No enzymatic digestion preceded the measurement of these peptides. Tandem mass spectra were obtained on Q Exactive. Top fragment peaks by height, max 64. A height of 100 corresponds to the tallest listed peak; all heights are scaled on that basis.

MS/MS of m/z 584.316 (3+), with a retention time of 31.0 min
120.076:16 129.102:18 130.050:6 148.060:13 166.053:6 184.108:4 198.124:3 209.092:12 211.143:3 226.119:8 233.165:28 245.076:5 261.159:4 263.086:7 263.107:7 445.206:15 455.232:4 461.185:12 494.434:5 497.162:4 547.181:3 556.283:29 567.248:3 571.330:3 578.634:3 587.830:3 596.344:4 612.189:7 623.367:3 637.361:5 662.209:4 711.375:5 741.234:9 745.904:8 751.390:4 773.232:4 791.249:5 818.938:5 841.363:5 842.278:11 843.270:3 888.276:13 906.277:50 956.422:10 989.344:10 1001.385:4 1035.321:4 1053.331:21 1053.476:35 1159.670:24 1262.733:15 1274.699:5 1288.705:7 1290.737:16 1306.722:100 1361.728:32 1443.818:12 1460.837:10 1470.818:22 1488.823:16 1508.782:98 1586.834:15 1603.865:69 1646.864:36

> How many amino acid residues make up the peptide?
Length: 15 residues.

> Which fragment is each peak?
148.060 = y1+, 263.086 = y2+, 461.185 = y4+, 1306.722 = y11+, 711.375 = y12++, 1508.782 = y13+, 818.938 = y14++, 445.206 = b4+, 596.344 = b10++, 1290.737 = b11+, 1488.823 = b13+, 1603.865 = b14+, 130.050 = y1-H2O+, 245.076 = y2-H2O+, 1288.705 = y11-H2O+, 226.119 = b2-NH3+, 587.830 = b10-NH3++, 637.361 = b11-NH3++, 1470.818 = b13-H2O+, 1586.834 = b14-NH3+, 1460.837 = a13+, 578.634 = precursor-NH3+++

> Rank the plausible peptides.
NKSDLRHLRAVPTDE, probability 99%

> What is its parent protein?
Ras-related protein Rab-11B (RAB11B, Q15907), residues 124 to 138 (not unique: other genes encoding it, 1).

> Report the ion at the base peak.
The peak at m/z 1306.722 is assigned to y11+, which represents the last 11 residues (LRHLRAVPTDE), charge 1+.

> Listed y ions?
y1, y2, y4, y11, y12, y13 and y14.

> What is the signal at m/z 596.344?
Assignment for m/z 596.344: b10++, i.e. the first 10 residues (NKSDLRHLRA), charge 2+.